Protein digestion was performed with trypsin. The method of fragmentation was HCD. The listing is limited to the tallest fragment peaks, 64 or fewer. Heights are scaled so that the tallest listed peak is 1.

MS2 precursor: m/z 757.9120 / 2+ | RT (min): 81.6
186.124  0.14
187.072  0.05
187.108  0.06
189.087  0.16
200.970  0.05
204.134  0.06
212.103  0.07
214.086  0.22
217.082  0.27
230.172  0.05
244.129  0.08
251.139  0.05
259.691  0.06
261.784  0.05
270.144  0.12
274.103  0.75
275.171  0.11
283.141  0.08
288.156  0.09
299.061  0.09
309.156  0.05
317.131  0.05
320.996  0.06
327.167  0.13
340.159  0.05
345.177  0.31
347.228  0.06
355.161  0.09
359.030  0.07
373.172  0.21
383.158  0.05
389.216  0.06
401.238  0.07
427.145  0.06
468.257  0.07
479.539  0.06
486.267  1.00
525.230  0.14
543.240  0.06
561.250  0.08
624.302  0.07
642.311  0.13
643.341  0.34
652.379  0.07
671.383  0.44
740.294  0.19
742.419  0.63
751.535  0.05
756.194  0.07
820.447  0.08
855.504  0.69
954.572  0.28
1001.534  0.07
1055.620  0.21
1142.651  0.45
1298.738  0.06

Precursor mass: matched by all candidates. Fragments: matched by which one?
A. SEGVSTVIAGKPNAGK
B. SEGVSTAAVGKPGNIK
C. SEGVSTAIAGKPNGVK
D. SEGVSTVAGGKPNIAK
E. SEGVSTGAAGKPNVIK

SEGVSTVIAGKPNAGK, choice A. Matching the b and y ions to the spectrum gives 15 for A, 8 for B, 9 for C, 9 for D and 8 for E.

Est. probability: 0.99
Peak annotations: 204.134 = y2+; 275.171 = y3+; 389.216 = y4+; 486.267 = y5+; 671.383 = y7+; 742.419 = y8+; 855.504 = y9+; 954.572 = y10+; 1055.620 = y11+; 1142.651 = y12+; 1298.738 = y14+; 217.082 = b2+; 274.103 = b3+; 373.172 = b4+; 561.250 = b6+; 186.124 = y2-H2O+; 187.108 = y2-NH3+; 355.161 = b4-H2O+; 543.240 = b6-H2O+; 642.311 = b7-H2O+; 189.087 = a2+; 345.177 = a4+; 187.072 = int. EG; 212.103 = int. PN; 244.129 = int. GVS; 270.144 = int. VST-H2O; 283.141 = int. PNA; 288.156 = int. VST; 340.159 = int. PNAG; 401.238 = int. STVI